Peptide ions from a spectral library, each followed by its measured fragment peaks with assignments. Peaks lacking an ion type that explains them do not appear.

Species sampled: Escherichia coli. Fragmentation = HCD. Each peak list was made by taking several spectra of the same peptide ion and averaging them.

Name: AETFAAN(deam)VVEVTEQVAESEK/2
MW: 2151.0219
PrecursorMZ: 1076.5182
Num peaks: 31
173.092 24 a2
201.088 43 b2
284.124 78 b3-18
302.137 56 b3
320.161 25 int(TFA)
363.189 49 y3
431.191 30 b4-18
474.227 24 y4-18
492.237 42 y4
502.236 23 b5-18
520.244 49 b5
563.271 74 y5
573.267 22 b6-18
662.339 29 y6
706.305 46 b7
787.359 26 b8-18
790.399 27 y7
805.372 41 b8
919.420 35 y8
1020.483 74 y9
1021.494 81 y9 iso1
1033.479 29 b10
1119.556 56 y10
1120.568 68 y10 iso1
1231.576 22 y11-17
1248.590 94 y11
1347.663 100 y12
1446.707 39 y13
1561.773 40 y14
1632.798 33 y15
1703.801 23 y16
Est. probability: 99%

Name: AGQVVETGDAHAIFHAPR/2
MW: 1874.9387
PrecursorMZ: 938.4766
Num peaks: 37
129.066 8 b2
171.149 4 int(VV-28)
175.119 12 y1
186.087 9 int(GQ)
199.144 5 int(VV)
200.139 3 int(QV-28)
228.134 4 int(QV)
229.130 5 a3
257.124 100 b3
272.171 34 y2
285.156 5 int(GQV)
328.198 23 a4
339.167 3 b4-17
343.208 37 y3
356.192 58 b4
427.266 7 a5
455.261 20 b5
480.267 27 y4
627.335 41 y5
740.419 17 y6
760.887 3 y14^2+
811.457 24 y7
948.516 27 y8
1019.553 35 y9
1065.490 8 b11
1134.580 9 y10
1136.533 9 b12
1191.600 35 y11
1249.613 14 b13
1292.647 47 y12
1396.690 5 b14
1404.675 5 y13-17
1421.691 52 y13
1520.756 34 y14
1533.735 6 b15
1604.777 3 b16
1619.817 7 y15
Est. probability: 99%

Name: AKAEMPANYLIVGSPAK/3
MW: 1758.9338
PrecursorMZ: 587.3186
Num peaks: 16
129.103 33 y1-18
130.087 7 y1-17
136.077 100 immonium Y
147.114 12 y1
200.140 5 b2
201.124 5 y2-17
226.120 13 int(VGS-18)
244.130 4 int(VGS)
283.146 32 int(PAN)
315.204 12 y3
459.259 11 y5
531.264 5 b5
558.330 14 y6
671.416 17 y7
813.399 9 b8
976.464 9 b9
Est. probability: 99%

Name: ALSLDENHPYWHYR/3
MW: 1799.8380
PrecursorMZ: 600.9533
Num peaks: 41
136.076 5 immonium Y
157.134 92 a2
158.093 2 y1-17
159.092 2 immonium W
175.119 21 y1
185.129 33 b2
217.082 4 int(DE-28)
224.115 3 int(NH-28)
229.119 4 int(LD)
235.119 5 int(HP)
244.094 3 int(EN)
244.165 4 a3
245.077 5 int(DE)
252.109 5 int(NH)
254.150 9 b3-18
272.160 8 b3
316.151 5 int(SLD)
338.182 9 y2
359.119 3 int(DEN)
363.141 2 int(ENH-18)
381.151 3 int(ENH)
461.221 7 y6^2+
475.241 14 y3
496.178 4 int(DENH)
529.751 7 y7^2+
586.773 4 y8^2+
642.287 5 y9-18^2+
642.785 6 y9-17^2+
661.321 13 y4
700.296 4 y10-17^2+
708.807 19 y10^2+
765.349 10 y11^2+
799.860 3 y12-18^2+
800.353 10 y12-17^2+
808.866 35 y12^2+
824.384 10 y5
904.411 6 y6-17
921.436 100 y6
1058.496 9 y7
1172.537 4 y8
1416.608 3 y10
Est. probability: 99%

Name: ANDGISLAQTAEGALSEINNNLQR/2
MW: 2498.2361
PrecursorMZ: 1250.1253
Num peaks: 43
175.119 45 y1
186.089 16 b2
200.104 11 int(AQ)
230.078 17 int(ND)
240.134 10 int(GIS-18)
258.145 17 int(GIS)
286.142 16 int(DGI)
287.099 28 int(NDG)
301.115 18 b3
303.178 34 y2
340.125 9 b4-18
341.109 39 b4-17
358.136 47 b4
372.190 11 int(AQTA)
373.172 9 int(DGIS)
400.179 9 int(NDGI)
416.263 23 y3
443.225 40 a5
454.194 13 b5-17
471.220 18 b5
540.240 37 b6-18
541.227 34 b6-17
644.349 30 y5
653.330 15 b7-18
654.313 23 b7-17
724.360 15 b8-18
725.353 19 b8-17
741.365 15 y6-17
1000.520 36 y8
1087.551 100 y9
1200.637 62 y10
1311.667 8 y12-17
1328.694 100 y12
1440.719 10 y13-17
1457.738 52 y13
1528.775 54 y14
1612.803 8 y15-17
1629.825 59 y15
1740.862 20 y16-17
1757.888 33 y16
1811.903 7 y17-17
1941.992 9 y18
2029.036 14 y19
Est. probability: 99%